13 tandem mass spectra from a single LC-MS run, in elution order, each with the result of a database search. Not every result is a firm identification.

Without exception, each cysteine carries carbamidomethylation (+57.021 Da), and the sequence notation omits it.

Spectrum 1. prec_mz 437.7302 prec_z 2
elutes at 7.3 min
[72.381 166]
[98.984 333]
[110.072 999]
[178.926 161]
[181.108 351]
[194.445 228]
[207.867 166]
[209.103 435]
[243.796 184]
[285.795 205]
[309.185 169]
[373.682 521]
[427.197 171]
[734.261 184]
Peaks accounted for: 110.072 -> imm H, 209.103 -> b2, 181.108 -> a2
Rank 1: HAESFRK (confidence 60%)

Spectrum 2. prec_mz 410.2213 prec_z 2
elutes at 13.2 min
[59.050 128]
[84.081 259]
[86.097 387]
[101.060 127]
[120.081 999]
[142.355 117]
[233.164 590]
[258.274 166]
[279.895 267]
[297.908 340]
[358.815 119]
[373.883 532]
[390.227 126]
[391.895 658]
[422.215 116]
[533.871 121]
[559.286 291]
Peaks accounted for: 120.081 -> imm F, 233.164 -> a2, 86.097 -> imm L/I, 559.286 -> y5, 84.081 -> imm K-NH3
Rank 1: FLSHSTK (confidence 60%)

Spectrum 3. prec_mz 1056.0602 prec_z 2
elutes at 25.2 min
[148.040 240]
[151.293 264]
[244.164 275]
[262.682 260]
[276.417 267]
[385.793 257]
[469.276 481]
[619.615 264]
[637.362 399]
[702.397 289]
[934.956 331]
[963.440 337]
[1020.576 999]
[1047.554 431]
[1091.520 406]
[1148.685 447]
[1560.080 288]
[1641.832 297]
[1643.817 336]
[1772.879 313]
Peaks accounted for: 1020.576 -> y10, 469.276 -> y4, 1148.685 -> y11, 1047.554 -> precursor-NH3(2+), 1091.520 -> b9, 637.362 -> y6, 963.440 -> b8, 244.164 -> y2
Rank 1: KQDVEAYEKPSAKPAPQPK (confidence 90%)
PTMs: none
Calculated monoisotopic mass: 2110.1059 Da
Order taken from the database: K1-E8, P10-K13, P14-A15, P16-Q17, P18-K19

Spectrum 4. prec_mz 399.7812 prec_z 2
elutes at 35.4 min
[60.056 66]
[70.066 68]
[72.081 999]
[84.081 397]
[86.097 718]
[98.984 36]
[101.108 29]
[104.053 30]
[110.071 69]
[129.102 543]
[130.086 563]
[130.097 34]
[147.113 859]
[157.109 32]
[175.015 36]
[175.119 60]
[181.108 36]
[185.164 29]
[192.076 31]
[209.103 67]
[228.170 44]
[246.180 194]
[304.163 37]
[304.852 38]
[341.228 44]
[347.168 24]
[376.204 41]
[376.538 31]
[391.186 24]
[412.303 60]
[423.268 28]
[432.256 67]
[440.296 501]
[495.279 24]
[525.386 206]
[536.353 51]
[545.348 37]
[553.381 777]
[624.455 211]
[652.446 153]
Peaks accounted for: 72.081 -> imm V, 147.113 -> y1, 553.381 -> b5, 86.097 -> imm L/I, 130.086 -> y1-NH3, 129.102 -> y1-H2O, 440.296 -> b4, 84.081 -> imm K-NH3, 624.455 -> a6, 525.386 -> a5, 246.180 -> y2, 652.446 -> b6, 412.303 -> a4, 536.353 -> b5-NH3, 228.170 -> y2-H2O, 341.228 -> b3, 101.108 -> imm K, 423.268 -> b4-NH3
Rank 1: RLAVLVK (confidence 99%)
PTMs: none
Calculated monoisotopic mass: 797.5487 Da
Order taken from the database: R1-A3

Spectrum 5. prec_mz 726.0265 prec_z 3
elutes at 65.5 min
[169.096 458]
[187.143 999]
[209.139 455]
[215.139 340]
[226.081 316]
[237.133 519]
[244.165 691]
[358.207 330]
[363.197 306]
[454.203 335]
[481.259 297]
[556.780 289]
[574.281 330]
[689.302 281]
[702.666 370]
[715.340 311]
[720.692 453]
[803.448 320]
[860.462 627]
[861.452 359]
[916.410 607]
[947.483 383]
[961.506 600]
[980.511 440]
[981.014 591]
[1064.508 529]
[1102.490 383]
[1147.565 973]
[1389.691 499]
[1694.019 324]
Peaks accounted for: 1147.565 -> y11, 244.165 -> y2, 860.462 -> y8, 916.410 -> b9, 961.506 -> y9, 1389.691 -> y13, 169.096 -> b2, 947.483 -> y18(2+), 454.203 -> b5, 574.281 -> y11(2+), 358.207 -> y3, 803.448 -> y7, 481.259 -> y9(2+)
Rank 1: APNNGAYVEIGETGSMVKNPK (confidence 99%)
PTMs: none
Calculated monoisotopic mass: 2175.0630 Da
Order taken from the database: A1-P2, N4-G5, A6-V8, G11-E12, S15-K18, P20-K21

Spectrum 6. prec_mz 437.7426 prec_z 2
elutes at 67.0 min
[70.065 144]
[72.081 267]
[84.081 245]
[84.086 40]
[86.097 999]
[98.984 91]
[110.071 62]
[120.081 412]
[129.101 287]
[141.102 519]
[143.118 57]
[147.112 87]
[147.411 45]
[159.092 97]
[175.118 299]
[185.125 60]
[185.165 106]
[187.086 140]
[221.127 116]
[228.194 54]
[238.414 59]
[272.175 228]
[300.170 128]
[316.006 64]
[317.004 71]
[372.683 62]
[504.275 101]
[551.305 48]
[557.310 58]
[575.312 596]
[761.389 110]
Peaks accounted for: 86.097 -> imm L/I, 575.312 -> y5, 175.118 -> y1, 272.175 -> a2, 300.170 -> b2, 761.389 -> y6, 504.275 -> y4, 159.092 -> imm W, 372.683 -> y6-NH3(2+)
Rank 1: LWATIDR (confidence 99%)
PTMs: none
Calculated monoisotopic mass: 873.4709 Da
Order taken from the database: T4-D6

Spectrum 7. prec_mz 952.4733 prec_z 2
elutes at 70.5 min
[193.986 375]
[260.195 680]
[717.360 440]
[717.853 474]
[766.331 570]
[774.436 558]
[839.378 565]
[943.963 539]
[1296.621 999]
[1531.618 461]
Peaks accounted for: 1296.621 -> y12, 260.195 -> y2, 766.331 -> b14(2+), 839.378 -> y15(2+), 774.436 -> y7, 943.963 -> precursor-NH3(2+), 717.360 -> y13(2+)
Rank 1: LIDEHGYNSTSANELLK (confidence 90%)
PTMs: none
Calculated monoisotopic mass: 1902.9323 Da
Order taken from the database: D3-E4, G6-T10, S11-E14, L16-K17

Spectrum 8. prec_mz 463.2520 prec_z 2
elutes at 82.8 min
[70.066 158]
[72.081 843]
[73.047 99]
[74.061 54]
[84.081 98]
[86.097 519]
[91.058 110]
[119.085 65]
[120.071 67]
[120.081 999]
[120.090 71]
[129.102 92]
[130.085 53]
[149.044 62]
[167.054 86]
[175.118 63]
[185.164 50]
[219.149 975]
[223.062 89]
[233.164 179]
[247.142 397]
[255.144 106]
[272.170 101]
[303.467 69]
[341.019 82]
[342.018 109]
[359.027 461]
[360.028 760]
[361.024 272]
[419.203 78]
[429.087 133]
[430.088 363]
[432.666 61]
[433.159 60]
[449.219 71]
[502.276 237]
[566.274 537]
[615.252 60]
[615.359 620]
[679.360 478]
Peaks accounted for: 120.081 -> imm F, 219.149 -> a2, 72.081 -> imm V, 615.359 -> y5-CH4SO, 566.274 -> y4, 86.097 -> imm L/I, 679.360 -> y5, 247.142 -> b2, 502.276 -> y4-CH4SO, 70.066 -> imm P, 255.144 -> y2-NH3, 272.170 -> y2, 419.203 -> y3, 175.118 -> y1
Rank 1: VFIFM[Oxidation]PR (confidence 99%)
PTMs: oxidation on M5
Calculated monoisotopic mass: 924.4891 Da
Order taken from the database: V1-F2

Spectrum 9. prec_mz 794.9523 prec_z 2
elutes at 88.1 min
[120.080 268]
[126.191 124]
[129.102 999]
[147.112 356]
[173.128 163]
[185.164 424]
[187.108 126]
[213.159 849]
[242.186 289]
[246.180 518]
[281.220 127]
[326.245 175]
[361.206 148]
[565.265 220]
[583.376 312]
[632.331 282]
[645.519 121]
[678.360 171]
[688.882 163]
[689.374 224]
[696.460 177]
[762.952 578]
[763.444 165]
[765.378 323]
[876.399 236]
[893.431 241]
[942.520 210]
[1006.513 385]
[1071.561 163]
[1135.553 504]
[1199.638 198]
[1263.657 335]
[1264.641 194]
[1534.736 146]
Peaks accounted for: 129.102 -> y1-H2O, 213.159 -> b2, 762.952 -> precursor-CH4SO(2+), 246.180 -> y2, 1135.553 -> y10, 185.164 -> a2, 1006.513 -> y9, 147.112 -> y1, 1263.657 -> y11, 765.378 -> y7, 583.376 -> b5, 242.186 -> int IK, 632.331 -> y11(2+), 893.431 -> y8, 876.399 -> y8-NH3, 565.265 -> y5, 942.520 -> y9-CH4SO, 696.460 -> b6, 326.245 -> b3, 678.360 -> y6, 688.882 -> y12(2+), 1071.561 -> y10-CH4SO, 361.206 -> y3
Rank 1: VLIKELQSLGM[Oxidation]DVK (confidence 99%)
PTMs: oxidation on M11
Calculated monoisotopic mass: 1587.8906 Da
Order taken from the database: V1-L2, G10-M11

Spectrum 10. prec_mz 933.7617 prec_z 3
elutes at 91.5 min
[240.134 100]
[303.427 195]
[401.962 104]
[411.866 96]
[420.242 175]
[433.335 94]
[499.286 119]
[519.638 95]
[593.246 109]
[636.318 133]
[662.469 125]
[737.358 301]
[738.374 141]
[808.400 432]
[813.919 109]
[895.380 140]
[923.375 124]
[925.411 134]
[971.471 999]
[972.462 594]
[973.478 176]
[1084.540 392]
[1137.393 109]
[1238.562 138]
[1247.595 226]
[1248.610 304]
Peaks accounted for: 971.471 -> y9, 808.400 -> y8, 1084.540 -> y10, 737.358 -> y7, 1247.595 -> y11, 420.242 -> y4, 636.318 -> y6, 499.286 -> b4, 240.134 -> b2-H2O
Rank 1: EKQISCDFTEQDAYIYATSESSVK (confidence 90%)
PTMs: only the fixed ones
Calculated monoisotopic mass: 2798.2593 Da
Order taken from the database: E1-I4, S5-A13, S19-E20, S21-K24

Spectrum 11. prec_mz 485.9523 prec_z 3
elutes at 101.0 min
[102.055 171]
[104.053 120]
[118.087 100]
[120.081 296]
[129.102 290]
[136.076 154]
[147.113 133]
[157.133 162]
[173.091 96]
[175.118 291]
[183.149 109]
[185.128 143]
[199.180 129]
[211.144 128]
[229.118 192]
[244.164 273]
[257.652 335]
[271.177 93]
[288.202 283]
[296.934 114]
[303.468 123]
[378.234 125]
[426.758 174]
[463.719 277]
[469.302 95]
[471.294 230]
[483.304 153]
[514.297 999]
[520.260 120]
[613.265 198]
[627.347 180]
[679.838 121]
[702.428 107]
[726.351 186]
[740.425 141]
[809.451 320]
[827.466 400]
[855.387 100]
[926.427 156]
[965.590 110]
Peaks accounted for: 229.118 -> y2-H2O, 426.758 -> b7(2+), 102.055 -> imm E, 483.304 -> b8(2+), 378.234 -> b6(2+), 104.053 -> imm M, 965.590 -> b8, 118.087 -> y1
Rank 1: RKPM[Oxidation]IIPIIMEV (confidence 90%)
PTMs: oxidation on M4
Calculated monoisotopic mass: 1454.8353 Da
Order taken from the database: R1-I6, I9-E11

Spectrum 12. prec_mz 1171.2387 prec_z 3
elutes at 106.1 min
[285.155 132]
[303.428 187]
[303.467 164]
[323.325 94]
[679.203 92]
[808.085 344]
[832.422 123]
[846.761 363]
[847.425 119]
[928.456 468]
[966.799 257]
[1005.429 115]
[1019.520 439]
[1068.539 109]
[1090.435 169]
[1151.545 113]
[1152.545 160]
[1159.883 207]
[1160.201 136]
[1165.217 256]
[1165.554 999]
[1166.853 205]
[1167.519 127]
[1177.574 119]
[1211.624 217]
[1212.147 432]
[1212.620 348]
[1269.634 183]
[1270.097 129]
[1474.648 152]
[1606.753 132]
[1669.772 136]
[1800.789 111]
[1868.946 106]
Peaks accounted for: 1165.554 -> precursor-NH3(3+), 1019.520 -> y17(2+), 1165.217 -> precursor-H2O(3+), 1211.624 -> y20(2+), 1090.435 -> b10, 1474.648 -> b13, 285.155 -> b3, 832.422 -> y14(2+), 1068.539 -> y18-NH3(2+)
Rank 1: NGLLTDDMDDLRDFQVPYARPAEEVKGYQR (confidence 60%)

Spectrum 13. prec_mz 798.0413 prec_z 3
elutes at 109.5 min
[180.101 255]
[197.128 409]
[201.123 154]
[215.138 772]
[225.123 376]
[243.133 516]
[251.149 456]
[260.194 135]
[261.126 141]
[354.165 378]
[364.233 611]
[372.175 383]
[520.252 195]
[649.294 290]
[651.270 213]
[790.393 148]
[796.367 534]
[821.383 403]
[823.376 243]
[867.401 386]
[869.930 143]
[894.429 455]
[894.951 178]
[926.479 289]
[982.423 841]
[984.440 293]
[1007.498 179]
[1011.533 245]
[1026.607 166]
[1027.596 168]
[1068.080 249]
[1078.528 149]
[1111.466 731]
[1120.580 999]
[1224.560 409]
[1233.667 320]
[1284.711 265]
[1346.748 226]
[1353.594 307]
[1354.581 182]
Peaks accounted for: 894.429 -> b8, 821.383 -> y8, 984.440 -> y9, 823.376 -> b7, 651.270 -> y6, 1007.498 -> b9, 201.123 -> a2
Rank 1: DIEHSLQAIENGTYGICEASGK (confidence 60%)

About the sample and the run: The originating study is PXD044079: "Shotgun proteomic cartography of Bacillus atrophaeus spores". Sample species: Bacillus atrophaeus ATCC 9372. Proteins were digested with trypsin. For these measurements the instrument was Q Exactive HF.